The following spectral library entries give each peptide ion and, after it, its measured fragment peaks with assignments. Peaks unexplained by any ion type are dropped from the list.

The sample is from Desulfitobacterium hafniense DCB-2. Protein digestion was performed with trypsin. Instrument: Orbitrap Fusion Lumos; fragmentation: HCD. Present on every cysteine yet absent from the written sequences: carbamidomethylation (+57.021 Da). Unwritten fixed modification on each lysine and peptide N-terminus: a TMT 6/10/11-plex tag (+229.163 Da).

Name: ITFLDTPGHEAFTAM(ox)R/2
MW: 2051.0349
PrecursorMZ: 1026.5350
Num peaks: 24
110.072 133 immonium H
175.120 143 y1
230.172 999 whole tag
315.262 382 a1
343.257 410 b1
421.186 104 PGHE internal
444.306 332 b2
492.224 85 PGHEA internal
563.380 138 a3
573.365 58 b3-H2O
591.376 255 b3
639.294 58 PGHEAF internal
648.352 206 y6-CH4SO
670.861 67 b10++
704.460 127 b4
819.488 594 b5
920.536 218 b6
971.476 78 y9-CH4SO
1068.530 286 y10-CH4SO
1069.532 335 y10-CH4SO isotope
1074.612 101 b8
1169.578 395 y11-CH4SO
1170.581 485 y11-CH4SO isotope
1284.607 93 y12-CH4SO
Conf.: 0.99

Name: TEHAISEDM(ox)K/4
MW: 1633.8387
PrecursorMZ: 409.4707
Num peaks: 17
102.056 116 immonium E
110.072 766 immonium H
217.083 95 SE internal
230.172 999 whole tag
299.166 985 b3++
331.221 114 b1
334.685 416 b4++
376.279 862 y1
391.227 77 b5++
425.738 90 b6-H2O++
432.269 167 a2
442.253 323 b2-H2O
459.316 91 y2-CH4SO
460.264 950 b2
569.328 95 a3
597.324 317 b3
668.361 235 b4
Conf.: 0.99